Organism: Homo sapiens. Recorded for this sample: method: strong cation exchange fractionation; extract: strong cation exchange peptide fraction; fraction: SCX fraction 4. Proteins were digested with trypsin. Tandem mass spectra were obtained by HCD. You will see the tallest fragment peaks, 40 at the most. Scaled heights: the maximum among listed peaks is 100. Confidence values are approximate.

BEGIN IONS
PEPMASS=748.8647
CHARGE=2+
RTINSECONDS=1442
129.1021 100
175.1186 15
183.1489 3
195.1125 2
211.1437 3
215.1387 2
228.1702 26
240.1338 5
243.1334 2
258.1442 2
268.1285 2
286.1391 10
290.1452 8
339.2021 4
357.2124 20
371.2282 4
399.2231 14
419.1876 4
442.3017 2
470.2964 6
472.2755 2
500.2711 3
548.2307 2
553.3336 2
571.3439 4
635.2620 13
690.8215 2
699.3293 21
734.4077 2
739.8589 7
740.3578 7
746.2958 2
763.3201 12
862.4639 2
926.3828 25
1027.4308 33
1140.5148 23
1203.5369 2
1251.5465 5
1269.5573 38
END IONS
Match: VKELTYQSEEDR, 99%
Molecular formula: C63H101N17O25
Precursor error: -0.4 ppm
Bonds covered: 11 of 11
Protein's organism: Homo sapiens
Neutral mass: 1495.715 Da
Order taken from the database: none
Identified fragments:
ion	m/z
y1	175.1186
y2	290.1452
y3	419.1876
y4	548.2307
y5	635.2620
y6	763.3201
y7	926.3828
y8	1027.4308
y9	1140.5148
y10	1269.5573
y11 2+	699.3293
b2	228.1702
b3	357.2124
b4	470.2964
b5	571.3439
b6	734.4077
b7	862.4639
y6-NH3	746.2958
y10-H2O	1251.5465
y11-NH3 2+	690.8215
b2-NH3	211.1437
b3-H2O	339.2021
b5-H2O	553.3336
a4	442.3017
prec-H2O 2+	739.8589
LT internal	215.1387
KE-H2O internal	240.1338
EL internal	243.1334
KE internal	258.1442
KEL internal	371.2282
KELT internal	472.2755
prec-H2O 2+ isotope	740.3578